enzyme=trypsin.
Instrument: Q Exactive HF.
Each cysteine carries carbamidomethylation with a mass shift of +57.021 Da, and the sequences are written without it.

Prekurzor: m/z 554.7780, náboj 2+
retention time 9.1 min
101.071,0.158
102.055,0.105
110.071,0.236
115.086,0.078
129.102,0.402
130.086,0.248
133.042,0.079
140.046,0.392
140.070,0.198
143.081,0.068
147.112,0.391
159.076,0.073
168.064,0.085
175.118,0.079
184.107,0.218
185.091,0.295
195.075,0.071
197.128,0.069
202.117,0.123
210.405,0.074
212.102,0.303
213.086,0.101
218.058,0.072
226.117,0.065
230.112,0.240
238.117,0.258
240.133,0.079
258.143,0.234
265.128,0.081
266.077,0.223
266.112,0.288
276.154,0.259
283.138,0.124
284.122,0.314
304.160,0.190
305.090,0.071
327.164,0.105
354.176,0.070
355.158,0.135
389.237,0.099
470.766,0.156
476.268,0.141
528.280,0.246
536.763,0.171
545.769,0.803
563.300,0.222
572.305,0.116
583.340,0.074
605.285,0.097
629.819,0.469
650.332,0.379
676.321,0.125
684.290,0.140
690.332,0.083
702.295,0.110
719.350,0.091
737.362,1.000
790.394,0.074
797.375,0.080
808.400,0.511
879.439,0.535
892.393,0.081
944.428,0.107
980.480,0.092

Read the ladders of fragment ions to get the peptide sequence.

The precursor appears at m/z 554.7780 with charge 2+; its neutral mass is 1107.541 Da.

y series, read from the C-terminus, starting from water plus a proton (19.018):
y1 147.112: +128.094 = K
y2 276.154: +129.042 = E
y3 389.237: +113.083 = L/I
y4 476.268: +87.031 = S
y5 563.300: +87.032 = S
y6 650.332: +87.032 = S
y7 737.362: +87.030 = S
y8 808.400: +71.038 = A
y9 879.439: +71.039 = A
y10 980.480: +101.041 = T
What remains between the final y ion and the whole peptide (MH+)? 128.07 = Q

The matched sequence, QTAASSSSLEK, has a theoretical mass of 1107.541 Da. The steps do not tell L from I, so the letters chosen there are not shown by the ladders.

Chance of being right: 0.99
Ion assignments: 147.112 (y1), 276.154 (y2), 389.237 (y3), 476.268 (y4), 563.300 (y5), 650.332 (y6), 737.362 (y7), 808.400 (y8), 879.439 (y9), 980.480 (y10), 230.112 (b2), 129.102 (y1-18), 130.086 (y1-17), 258.143 (y2-18), 719.350 (y7-18), 790.394 (y8-18), 212.102 (b2-18), 213.086 (b2-17), 283.138 (b3-18), 284.122 (b3-17), 354.176 (b4-18), 355.158 (b4-17), 702.295 (b8-18), 944.428 (b10-18), 101.071 (a1), 202.117 (a2), 545.769 (p-18^2), 115.086 (int(AA-28)), 143.081 (int(AA)), 159.076 (int(AS)), 102.055 (imm E)